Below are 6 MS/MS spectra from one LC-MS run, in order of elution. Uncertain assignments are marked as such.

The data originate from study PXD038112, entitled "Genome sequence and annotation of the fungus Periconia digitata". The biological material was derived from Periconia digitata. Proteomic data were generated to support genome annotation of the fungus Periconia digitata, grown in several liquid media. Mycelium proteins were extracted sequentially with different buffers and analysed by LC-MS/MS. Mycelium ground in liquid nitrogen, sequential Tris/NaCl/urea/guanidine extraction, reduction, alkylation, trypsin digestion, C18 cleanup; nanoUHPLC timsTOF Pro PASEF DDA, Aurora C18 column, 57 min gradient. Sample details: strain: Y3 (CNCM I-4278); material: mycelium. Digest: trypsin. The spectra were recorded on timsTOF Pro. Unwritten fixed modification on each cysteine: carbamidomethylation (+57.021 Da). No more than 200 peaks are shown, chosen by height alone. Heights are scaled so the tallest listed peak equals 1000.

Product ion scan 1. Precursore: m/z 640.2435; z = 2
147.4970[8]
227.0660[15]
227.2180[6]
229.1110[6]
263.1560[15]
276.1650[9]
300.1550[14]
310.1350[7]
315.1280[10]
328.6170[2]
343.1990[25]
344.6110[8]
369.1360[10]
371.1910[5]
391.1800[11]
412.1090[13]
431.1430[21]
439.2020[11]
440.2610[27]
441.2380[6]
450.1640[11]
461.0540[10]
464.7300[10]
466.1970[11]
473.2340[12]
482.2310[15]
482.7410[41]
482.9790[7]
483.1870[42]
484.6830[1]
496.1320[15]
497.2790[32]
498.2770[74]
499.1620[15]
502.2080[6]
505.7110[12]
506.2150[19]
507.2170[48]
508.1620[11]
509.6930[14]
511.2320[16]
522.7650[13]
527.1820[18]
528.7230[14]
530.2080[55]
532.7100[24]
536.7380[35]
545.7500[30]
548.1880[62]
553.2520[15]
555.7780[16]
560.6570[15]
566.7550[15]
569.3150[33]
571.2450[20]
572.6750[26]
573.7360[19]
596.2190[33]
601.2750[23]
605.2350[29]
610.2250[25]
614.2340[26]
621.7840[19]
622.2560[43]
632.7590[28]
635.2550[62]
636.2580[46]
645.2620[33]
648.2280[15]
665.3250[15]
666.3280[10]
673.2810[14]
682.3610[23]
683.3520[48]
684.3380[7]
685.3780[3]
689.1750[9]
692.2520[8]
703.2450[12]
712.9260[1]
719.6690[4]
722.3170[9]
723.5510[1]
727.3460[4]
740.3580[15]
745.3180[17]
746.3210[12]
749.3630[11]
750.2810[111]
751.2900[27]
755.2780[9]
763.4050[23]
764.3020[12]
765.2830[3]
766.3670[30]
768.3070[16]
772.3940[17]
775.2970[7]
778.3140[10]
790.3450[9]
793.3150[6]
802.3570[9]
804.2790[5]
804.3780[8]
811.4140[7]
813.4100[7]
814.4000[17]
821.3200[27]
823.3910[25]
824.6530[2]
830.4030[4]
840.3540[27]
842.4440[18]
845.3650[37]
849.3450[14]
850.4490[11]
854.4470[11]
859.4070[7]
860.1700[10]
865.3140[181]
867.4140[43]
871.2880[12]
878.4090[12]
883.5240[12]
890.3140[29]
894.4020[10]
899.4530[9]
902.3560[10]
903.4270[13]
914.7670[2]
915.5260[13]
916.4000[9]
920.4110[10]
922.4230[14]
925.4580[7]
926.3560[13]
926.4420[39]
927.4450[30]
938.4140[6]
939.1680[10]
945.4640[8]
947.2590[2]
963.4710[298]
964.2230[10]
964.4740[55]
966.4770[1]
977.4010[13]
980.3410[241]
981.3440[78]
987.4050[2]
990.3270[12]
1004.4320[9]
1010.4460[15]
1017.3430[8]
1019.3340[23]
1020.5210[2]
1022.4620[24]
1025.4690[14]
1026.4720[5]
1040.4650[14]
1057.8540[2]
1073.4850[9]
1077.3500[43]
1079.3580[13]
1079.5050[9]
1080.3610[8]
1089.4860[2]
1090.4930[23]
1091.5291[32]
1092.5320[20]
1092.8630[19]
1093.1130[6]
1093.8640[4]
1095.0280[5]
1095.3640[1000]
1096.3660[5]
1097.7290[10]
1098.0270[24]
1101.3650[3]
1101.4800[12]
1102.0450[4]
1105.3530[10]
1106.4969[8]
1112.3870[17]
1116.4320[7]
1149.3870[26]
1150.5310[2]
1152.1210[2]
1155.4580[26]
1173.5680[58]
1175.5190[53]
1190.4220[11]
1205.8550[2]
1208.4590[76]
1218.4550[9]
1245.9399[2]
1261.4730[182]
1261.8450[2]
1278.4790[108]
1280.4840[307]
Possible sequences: {"ALDDDDEDESR": "almost certain, 99%"}
Formula: C48H74N14O27
Share of listed intensity explained: 37%
Bonds covered: 7 of 10
Protein match: V-type proton ATPase subunit a (PDIGIT_LOCUS3810, A0A9W4U7K6)
Species: Periconia digitata
Order taken from the database: D8-R11
Interpreted peaks: y_9+ (1095.36), y_8+ (980.34), y_7+ (865.31), y_6+ (750.28), y_8+ iso1 (981.34), y_10+ (1208.46), y_5+ (635.26), y_9++ (548.19), b_5+ (530.21), y_5+ iso1 (636.26), y_9-H2O+ (1077.35), y_10-NH3++ (596.22), y_6+ iso1 (751.29), y_4+ (506.22), b_3+ (300.16), b_8-H2O+ (871.29), y_10-H2O+ (1190.42), y_9+ iso1 (1096.37)

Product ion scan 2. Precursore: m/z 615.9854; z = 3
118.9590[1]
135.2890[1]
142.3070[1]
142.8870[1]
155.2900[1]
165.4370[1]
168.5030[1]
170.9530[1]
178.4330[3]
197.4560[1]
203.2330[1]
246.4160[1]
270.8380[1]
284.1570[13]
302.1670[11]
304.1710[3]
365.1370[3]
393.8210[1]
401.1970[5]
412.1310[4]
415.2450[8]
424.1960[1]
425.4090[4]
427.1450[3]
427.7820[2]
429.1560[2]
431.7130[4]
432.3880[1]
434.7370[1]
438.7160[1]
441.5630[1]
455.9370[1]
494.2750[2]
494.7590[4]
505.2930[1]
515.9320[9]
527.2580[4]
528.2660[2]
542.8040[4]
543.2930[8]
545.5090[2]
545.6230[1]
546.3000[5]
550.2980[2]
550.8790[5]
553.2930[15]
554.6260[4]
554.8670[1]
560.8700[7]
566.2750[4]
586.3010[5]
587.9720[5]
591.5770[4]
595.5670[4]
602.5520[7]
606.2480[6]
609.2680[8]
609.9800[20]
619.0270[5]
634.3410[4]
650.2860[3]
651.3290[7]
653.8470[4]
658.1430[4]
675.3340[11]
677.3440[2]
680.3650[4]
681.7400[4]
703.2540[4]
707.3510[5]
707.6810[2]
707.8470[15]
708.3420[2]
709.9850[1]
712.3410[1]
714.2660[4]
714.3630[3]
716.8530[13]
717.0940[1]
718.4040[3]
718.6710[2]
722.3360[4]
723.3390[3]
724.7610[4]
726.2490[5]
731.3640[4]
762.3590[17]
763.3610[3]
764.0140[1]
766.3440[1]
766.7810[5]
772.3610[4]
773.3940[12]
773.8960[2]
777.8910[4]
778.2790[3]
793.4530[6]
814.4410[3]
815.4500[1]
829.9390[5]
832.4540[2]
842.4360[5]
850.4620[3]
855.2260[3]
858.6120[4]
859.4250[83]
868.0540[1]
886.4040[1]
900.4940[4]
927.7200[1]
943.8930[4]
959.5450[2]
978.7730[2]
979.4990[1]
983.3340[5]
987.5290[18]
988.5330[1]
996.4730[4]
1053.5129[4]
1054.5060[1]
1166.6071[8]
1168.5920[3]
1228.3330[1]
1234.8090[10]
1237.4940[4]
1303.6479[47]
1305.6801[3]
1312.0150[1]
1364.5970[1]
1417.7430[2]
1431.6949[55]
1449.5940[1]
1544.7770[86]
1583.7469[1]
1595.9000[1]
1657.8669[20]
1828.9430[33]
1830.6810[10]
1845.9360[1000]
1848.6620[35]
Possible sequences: {"STIIQHIGHPSEAATAGR": "highly likely, 90%"}
Formula: C78H128N26O26
Share of listed intensity explained: 79%
Bonds covered: 11 of 17
Protein match: Dynein light chain (PDIGIT_LOCUS11806, A0A9W4XNR5)
Species: Periconia digitata
Order taken from the database: S1-T2, A13-R18
Interpreted peaks: prec+ (1845.94), y_15+ (1544.78), y_9+ (859.43), y_14+ (1431.69), y_13+ (1303.65), y_16+ (1657.87), prec-H2O+++ (609.98), b_9+ (987.53), y_8+ (762.36), y_16+++ (553.29), y_14-NH3++ (707.85), b_3-H2O+ (284.16), y_7+ (675.33), b_3+ (302.17), b_4+ (415.25), b_7+ (793.45), y_6+ (546.30), b_11++ (586.30), y_14-H2O++ (707.35), y_11++ (527.26), b_10++ (542.80), y_11+ (1053.51), b_6+ (680.37), y_10+ (996.47), y_8+ iso1 (763.36), b_8+ (850.46), b_8-H2O+ (832.45), b_9++ (494.28), b_13-H2O++ (677.34), b_9+ iso1 (988.53)

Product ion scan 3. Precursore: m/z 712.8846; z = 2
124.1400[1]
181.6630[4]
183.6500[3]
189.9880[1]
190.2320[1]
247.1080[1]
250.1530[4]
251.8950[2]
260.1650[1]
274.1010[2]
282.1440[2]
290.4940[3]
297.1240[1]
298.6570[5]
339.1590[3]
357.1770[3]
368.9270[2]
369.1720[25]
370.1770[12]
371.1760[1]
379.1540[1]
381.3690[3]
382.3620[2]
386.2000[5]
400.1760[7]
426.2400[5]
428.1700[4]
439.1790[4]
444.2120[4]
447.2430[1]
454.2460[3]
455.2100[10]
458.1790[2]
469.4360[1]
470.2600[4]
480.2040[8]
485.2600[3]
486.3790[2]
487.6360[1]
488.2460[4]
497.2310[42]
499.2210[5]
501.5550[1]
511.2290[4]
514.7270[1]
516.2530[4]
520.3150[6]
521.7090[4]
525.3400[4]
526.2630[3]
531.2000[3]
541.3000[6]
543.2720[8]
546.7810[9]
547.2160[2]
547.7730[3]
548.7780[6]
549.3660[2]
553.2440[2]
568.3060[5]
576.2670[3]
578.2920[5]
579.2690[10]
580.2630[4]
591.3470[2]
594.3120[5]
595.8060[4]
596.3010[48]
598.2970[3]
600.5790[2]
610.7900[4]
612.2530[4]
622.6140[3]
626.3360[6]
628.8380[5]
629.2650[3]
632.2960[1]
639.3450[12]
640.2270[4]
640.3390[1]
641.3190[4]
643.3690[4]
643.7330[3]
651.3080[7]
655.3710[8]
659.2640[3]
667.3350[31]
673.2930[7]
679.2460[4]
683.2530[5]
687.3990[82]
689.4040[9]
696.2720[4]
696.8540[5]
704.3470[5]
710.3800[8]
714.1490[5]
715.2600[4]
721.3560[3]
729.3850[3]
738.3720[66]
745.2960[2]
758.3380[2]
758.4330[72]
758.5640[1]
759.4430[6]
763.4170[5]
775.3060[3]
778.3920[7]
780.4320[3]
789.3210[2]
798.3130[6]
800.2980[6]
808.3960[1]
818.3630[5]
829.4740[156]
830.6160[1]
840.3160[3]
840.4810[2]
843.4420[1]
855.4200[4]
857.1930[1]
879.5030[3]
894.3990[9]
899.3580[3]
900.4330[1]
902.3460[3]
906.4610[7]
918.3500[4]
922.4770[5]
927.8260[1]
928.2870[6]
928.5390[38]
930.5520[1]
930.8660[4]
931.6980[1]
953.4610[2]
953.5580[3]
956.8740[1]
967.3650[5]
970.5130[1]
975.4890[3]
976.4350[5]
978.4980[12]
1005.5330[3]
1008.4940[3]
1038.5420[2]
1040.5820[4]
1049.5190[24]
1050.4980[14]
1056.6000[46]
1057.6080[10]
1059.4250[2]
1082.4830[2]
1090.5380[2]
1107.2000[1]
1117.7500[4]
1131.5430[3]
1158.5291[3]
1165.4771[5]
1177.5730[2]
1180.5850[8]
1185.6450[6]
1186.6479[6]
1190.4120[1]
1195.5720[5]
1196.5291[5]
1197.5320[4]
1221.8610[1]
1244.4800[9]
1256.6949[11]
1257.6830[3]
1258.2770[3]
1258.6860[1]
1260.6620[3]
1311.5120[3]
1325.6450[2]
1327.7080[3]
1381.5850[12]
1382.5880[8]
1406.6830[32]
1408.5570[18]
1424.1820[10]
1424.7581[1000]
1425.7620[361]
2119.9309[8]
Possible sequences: {"PAAEQVAAPSATLAK": "highly likely, 90%"}
Formula: C62H105N17O21
Share of listed intensity explained: 76%
Bonds covered: 8 of 14
Protein match: RanBD1 domain-containing protein (PDIGIT_LOCUS5797, A0A9W4XTZ3)
Species: Periconia digitata
Order taken from the database: P9-K15
Interpreted peaks: prec+ (1424.76), prec+ iso1 (1425.76), y_9+ (829.47), y_7+ (687.40), y_8+ (758.43), b_8+ (738.37), b_6+ (596.30), y_11+ (1056.60), b_5+ (497.23), y_10+ (928.54), b_7+ (667.34), b_4+ (369.17), b_4+ iso1 (370.18), a_7+ (639.35), y_11+ iso1 (1057.61), b_6-NH3+ (579.27), b_5-NH3+ (480.20), a_8+ (710.38), y_12+ (1185.65), y_12+ iso1 (1186.65), y_8+ iso1 (759.44), y_13++ (628.84), b_6-H2O+ (578.29), a_6+ (568.31), int. PSATL (470.26), b_8-NH3+ (721.36), y_14+ (1327.71), int. EQV (357.18), b_11-H2O+ (975.49), b_14-H2O+ (1260.66)

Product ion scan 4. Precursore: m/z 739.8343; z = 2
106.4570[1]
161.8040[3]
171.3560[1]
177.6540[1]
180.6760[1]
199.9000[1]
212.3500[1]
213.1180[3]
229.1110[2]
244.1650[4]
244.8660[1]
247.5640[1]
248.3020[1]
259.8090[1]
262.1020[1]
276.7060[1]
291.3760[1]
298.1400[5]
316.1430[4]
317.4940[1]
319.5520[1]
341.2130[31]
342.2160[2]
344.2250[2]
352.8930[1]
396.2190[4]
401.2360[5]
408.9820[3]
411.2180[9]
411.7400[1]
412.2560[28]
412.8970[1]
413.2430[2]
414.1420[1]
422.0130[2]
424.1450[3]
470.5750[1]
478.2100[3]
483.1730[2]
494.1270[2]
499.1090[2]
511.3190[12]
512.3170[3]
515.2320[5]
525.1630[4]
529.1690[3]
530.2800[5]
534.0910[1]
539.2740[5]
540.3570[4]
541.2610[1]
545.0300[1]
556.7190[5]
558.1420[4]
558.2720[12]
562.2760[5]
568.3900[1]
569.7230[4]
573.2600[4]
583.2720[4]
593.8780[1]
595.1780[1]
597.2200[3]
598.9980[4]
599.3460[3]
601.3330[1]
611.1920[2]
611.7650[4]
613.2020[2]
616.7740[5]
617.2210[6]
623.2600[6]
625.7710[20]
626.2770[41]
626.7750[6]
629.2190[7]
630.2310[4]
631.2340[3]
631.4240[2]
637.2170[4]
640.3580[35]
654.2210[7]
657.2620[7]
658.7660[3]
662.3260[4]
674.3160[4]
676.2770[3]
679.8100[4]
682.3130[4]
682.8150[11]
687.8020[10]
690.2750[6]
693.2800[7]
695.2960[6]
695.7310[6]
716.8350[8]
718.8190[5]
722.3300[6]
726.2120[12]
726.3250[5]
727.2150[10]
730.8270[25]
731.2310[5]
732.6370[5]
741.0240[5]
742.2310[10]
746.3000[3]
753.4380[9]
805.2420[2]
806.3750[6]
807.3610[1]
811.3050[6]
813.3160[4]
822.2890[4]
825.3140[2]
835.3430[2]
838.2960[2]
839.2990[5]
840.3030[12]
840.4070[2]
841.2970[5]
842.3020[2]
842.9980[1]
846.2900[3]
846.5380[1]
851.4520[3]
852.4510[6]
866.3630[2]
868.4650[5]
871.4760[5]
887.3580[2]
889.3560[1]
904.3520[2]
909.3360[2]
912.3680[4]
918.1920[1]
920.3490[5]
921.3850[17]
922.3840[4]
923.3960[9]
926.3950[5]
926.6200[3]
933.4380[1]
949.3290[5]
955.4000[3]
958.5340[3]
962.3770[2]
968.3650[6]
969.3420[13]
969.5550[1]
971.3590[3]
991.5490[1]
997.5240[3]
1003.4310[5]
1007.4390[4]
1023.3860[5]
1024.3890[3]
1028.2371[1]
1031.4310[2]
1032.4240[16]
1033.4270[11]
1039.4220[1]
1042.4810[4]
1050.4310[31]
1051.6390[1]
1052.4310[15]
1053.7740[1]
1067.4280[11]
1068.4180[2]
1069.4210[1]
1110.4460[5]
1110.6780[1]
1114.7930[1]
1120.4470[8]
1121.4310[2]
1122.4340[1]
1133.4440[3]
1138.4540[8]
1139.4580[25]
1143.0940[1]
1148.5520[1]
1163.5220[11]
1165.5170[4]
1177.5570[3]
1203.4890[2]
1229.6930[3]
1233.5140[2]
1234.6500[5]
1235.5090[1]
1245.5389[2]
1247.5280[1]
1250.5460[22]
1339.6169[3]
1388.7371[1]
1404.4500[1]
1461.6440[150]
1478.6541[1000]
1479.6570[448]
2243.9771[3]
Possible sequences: {"DLSIEDIEVAPPK + an iron(III) ion in place of three protons (+52.911 Da) (site open)": "highly likely, 90%"}
Protein match: S-(hydroxymethyl)glutathione dehydrogenase (PDIGIT_LOCUS5901, A0A9W4XIH2)
Species: Periconia digitata
Interpreted peaks: prec+ (1478.65), prec+ iso1 (1479.66), y_6+ (640.36), y_9+ (1050.43), y_3+ (341.21), y_4+ (412.26), prec-H2O++ (730.83), y_11+ (1250.55), y_11++ (625.77), y_8+ (921.39), y_9-H2O+ (1032.42), b_6+ (726.21), y_5+ (511.32), b_5+ (558.27), b_9+ (1067.43), y_9-H2O+ iso1 (1033.43), y_10+ (1163.52), b_6+ iso1 (727.22), y_7+ (753.44), b_4-H2O+ (411.22), b_10+ (1138.45), b_10-H2O+ (1120.45), a_7+ (811.31), b_3-H2O+ (298.14), a_5+ (530.28), y_11-H2O++ (616.77), b_7+ (839.30), a_10+ (1110.45), y_2+ (244.17), b_3+ (316.14), y_8+ iso1 (922.38), y_12++ (682.31), y_10-H2O++ (573.26), y_11-NH3+ (1233.51), y_8-NH3+ (904.35), y_3+ iso1 (342.22), b_11+ (1235.51)

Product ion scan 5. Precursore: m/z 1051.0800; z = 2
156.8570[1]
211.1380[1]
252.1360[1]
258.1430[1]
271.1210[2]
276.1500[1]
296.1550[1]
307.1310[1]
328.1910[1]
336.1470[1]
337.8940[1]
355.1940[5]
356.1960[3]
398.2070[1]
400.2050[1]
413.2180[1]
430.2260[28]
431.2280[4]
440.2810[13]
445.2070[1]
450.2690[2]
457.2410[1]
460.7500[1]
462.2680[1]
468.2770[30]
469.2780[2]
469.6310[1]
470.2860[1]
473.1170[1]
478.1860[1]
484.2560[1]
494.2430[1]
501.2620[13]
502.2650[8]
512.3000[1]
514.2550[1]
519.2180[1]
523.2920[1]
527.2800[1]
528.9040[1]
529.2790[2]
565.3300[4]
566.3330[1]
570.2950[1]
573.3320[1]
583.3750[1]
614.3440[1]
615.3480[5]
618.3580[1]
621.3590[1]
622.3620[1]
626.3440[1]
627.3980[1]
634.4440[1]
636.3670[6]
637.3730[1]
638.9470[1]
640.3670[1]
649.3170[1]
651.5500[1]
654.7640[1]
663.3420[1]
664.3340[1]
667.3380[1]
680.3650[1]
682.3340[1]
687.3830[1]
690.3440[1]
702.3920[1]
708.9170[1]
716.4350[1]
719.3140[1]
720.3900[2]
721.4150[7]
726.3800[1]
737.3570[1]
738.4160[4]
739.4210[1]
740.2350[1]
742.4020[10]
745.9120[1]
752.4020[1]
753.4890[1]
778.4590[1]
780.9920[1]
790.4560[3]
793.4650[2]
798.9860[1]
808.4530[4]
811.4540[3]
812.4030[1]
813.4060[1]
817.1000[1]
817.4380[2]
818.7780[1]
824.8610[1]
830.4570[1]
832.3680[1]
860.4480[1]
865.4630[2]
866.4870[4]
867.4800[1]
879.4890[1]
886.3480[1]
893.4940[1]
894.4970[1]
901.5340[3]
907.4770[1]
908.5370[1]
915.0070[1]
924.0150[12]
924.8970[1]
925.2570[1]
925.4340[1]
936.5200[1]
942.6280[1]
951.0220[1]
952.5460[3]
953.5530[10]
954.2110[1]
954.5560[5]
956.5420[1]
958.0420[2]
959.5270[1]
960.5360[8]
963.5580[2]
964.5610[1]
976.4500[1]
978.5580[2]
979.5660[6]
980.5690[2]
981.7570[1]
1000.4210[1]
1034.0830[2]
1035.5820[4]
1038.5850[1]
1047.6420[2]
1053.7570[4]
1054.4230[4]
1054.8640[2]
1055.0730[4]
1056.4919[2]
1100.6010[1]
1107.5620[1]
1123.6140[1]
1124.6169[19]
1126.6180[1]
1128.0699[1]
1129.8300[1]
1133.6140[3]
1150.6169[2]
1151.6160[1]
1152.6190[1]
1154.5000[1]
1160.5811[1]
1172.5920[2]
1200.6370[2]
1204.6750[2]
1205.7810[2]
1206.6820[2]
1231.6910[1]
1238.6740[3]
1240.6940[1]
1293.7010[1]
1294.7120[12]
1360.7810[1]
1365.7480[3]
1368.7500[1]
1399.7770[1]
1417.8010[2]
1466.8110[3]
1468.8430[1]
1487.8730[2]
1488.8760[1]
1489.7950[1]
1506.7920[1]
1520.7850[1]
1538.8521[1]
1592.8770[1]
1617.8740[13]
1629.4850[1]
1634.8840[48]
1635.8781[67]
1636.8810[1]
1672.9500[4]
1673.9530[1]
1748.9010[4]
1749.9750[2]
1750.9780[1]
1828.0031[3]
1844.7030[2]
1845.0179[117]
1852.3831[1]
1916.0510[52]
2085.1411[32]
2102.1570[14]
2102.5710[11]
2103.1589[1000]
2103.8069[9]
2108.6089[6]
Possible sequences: {"SVAPIPATAGLGNPIQLAPGEK": "about even, 60%"}
Interpreted peaks: b_5+ (468.28), y_4+ (430.23), y_5+ (501.26), y_7+ (742.40), y_5+ iso1 (502.27), b_11-H2O+ (960.54), b_7+ (636.37), b_4+ (355.19), b_9+ (808.45), b_6+ (565.33), b_12+ (1035.58), y_4+ iso1 (431.23), b_9-H2O+ (790.46), b_4+ iso1 (356.20), y_9+ (952.55), b_5-H2O+ (450.27), b_11+ (978.56), b_10+ (865.46), y_20++ (958.04), y_17++ (817.44), b_5+ iso1 (469.28), b_6+ iso1 (566.33), y_2+ (276.15), y_13+ (1293.70), b_3+ (258.14), y_11+ (1123.61), b_7+ iso1 (637.37), y_6+ (614.34), b_7-H2O+ (618.36), b_5+ iso2 (470.29)

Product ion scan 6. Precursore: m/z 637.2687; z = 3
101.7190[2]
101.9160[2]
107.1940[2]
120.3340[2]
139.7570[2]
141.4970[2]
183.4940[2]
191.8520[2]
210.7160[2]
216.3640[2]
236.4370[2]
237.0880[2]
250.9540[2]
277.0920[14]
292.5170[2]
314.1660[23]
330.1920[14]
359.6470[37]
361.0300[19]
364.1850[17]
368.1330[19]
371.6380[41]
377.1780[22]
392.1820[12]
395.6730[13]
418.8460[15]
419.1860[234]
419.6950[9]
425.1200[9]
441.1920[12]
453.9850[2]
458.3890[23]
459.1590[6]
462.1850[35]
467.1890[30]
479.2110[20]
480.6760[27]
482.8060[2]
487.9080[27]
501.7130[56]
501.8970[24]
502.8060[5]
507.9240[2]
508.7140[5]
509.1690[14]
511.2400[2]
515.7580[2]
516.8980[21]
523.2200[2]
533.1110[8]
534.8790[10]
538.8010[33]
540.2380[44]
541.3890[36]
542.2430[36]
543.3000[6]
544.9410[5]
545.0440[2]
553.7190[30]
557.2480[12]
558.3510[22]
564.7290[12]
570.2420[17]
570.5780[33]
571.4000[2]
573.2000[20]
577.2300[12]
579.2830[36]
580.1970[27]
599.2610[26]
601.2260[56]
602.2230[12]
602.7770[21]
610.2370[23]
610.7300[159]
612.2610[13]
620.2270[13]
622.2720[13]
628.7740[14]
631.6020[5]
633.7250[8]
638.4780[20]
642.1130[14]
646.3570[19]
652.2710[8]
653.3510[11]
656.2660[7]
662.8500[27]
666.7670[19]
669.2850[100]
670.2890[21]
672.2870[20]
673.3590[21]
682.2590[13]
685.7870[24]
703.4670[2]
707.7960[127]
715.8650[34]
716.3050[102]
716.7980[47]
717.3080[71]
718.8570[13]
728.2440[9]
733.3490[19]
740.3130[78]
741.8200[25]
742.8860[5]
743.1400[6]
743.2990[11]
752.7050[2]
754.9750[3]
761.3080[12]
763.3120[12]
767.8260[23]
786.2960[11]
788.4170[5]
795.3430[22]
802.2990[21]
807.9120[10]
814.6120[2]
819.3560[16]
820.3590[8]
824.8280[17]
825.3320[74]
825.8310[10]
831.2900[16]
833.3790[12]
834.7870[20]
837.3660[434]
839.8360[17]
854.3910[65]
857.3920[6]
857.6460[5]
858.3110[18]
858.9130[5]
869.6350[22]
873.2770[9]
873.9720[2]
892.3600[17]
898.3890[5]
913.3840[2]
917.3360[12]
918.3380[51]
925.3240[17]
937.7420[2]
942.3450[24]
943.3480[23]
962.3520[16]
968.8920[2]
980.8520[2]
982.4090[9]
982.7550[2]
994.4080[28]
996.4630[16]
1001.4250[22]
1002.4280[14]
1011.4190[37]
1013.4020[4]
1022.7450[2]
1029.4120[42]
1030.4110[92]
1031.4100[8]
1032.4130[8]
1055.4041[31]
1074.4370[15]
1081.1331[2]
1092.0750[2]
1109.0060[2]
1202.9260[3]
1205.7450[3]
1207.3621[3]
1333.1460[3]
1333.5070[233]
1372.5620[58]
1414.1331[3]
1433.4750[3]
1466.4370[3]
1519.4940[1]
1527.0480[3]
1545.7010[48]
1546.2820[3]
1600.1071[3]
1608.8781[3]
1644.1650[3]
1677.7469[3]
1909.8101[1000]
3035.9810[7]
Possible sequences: {"DSYLVLDTLPAEYDSR + an iron(III) ion in place of three protons (+52.911 Da) (site open)": "highly likely, 90%"}
Protein match: 26S proteasome regulatory subunit 6A (PDIGIT_LOCUS13482, A0A9W4UT85)
Species: Periconia digitata
Interpreted peaks: prec+ (1909.81), y_7+ (837.37), y_7++ (419.19), y_12-NH3++ (707.80), y_12++ (716.31), y_5+ (669.29), y_6+ (740.31), y_14++ (854.39), y_10-H2O++ (601.23), y_4+ (540.24), b_9-H2O+ (1055.40), b_8-H2O+ (942.35), b_8-H2O+ iso1 (943.35), y_10++ (610.24), y_3+ (377.18), y_5+ iso1 (670.29), b_6-H2O+ (673.36), b_4+ (479.21), y_11++ (666.77), int. SYL (364.19), y_7-H2O+ (819.36), y_7-H2O+ iso1 (820.36), prec-NH3+++ (631.60), y_4-NH3+ (523.22)